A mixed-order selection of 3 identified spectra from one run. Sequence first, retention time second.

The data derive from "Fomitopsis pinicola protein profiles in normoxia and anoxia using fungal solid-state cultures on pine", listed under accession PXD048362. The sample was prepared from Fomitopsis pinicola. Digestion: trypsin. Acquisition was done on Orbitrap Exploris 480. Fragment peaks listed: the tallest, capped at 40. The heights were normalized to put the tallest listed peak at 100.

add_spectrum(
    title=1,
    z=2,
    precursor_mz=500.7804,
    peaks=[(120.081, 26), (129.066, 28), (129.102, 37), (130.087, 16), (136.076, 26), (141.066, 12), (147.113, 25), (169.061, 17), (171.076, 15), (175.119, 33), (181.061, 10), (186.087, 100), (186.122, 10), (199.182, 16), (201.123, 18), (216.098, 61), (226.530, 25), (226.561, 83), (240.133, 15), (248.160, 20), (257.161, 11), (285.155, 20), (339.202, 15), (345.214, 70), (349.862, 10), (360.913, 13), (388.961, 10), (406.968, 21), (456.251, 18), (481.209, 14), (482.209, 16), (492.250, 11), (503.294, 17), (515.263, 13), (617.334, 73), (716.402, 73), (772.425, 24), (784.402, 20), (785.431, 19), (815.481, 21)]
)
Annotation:
175.119 y1
503.294 y4
617.334 y5
716.402 y6
815.481 y7
186.087 b2
285.155 b3
456.251 y8-H2O 2+
169.061 b2-NH3
257.161 a3
Sequence: ANVVNLQSR
Posterior probability: 99%
Other contenders: n/a
Retention time: 23.7 min

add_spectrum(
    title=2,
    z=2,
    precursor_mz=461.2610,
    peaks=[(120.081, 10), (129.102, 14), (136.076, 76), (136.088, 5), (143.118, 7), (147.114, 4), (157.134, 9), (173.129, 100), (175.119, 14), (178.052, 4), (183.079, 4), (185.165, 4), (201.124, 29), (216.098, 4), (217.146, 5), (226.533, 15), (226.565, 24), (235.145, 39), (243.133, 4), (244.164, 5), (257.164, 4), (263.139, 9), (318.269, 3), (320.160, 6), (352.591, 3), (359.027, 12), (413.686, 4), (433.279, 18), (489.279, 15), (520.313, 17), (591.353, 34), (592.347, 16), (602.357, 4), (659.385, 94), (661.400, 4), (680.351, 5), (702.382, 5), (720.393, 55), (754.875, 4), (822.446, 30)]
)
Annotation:
175.119 y1
489.279 y4
602.357 y5
659.385 y6
822.446 y7
263.139 b2
320.160 b3
257.164 y2-NH3
235.145 a2
216.098 int TN
136.076 immonium Y
Sequence: VYGLTNVR
Posterior probability: 99%
Other contenders: n/a
Retention time: 34.5 min

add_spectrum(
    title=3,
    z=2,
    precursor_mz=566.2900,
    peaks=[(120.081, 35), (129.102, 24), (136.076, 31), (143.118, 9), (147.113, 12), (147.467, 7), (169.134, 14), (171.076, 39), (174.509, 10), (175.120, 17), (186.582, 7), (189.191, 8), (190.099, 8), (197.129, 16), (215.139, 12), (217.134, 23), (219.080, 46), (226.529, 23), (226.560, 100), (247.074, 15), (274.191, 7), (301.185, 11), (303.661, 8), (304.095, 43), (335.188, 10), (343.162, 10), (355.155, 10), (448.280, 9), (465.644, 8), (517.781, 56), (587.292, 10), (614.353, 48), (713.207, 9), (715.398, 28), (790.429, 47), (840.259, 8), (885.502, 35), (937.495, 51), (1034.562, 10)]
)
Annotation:
147.113 y1
614.353 y5
715.398 y6
885.502 y8
247.074 b2
304.095 b3
129.102 y1-H2O
219.080 a2
Sequence: DMGLTPEQLK
Posterior probability: 99%
Other contenders: n/a
Retention time: 51.3 min